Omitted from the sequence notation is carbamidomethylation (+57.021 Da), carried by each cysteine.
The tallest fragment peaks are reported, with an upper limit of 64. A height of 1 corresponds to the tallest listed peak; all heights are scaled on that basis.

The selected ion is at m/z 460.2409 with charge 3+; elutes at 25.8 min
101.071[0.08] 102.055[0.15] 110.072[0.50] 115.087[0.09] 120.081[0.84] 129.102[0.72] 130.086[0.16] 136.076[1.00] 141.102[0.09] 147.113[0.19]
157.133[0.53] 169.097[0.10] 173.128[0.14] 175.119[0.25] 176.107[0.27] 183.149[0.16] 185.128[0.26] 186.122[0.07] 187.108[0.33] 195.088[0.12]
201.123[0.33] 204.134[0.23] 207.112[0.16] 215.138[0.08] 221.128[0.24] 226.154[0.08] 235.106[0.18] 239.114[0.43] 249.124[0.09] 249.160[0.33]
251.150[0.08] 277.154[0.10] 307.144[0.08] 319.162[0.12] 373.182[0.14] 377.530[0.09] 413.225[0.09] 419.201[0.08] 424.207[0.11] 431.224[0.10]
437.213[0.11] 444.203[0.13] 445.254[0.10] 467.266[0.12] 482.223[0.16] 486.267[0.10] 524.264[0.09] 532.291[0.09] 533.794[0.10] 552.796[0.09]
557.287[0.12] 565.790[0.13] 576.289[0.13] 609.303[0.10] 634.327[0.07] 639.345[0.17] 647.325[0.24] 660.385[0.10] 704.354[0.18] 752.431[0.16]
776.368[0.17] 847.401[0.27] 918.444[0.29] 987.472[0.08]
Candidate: ALLYAAEAYHTR
Chance of being right: 98%
Lower-ranked matches: n/a
PTMs: none
Molecular formula: C63H95N17O18
Theoretical neutral mass: 1377.7041 Da
Mass error: -2.3 ppm
Bond coverage: 8 of 11
Measured neutral mass: 1377.701 Da
Ion assignments: 175.119 is y1 | 413.225 is y3 | 576.289 is y4 | 647.325 is y5 | 776.368 is y6 | 847.401 is y7 | 424.207 is y7++ | 918.444 is y8 | 185.128 is b2 | 157.133 is a2 | 102.055 is imm E | 110.072 is imm H | 136.076 is imm Y

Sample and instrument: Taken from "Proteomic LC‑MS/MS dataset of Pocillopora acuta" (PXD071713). This sample is of Pocillopora acuta origin. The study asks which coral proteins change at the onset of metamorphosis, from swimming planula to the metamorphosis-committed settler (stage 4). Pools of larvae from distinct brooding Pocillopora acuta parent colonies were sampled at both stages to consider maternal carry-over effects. Recorded for this sample: material: whole larvae (pool of 10); time: planula larva. The digestion used trypsin. These are HCD spectra acquired on Q Exactive HF.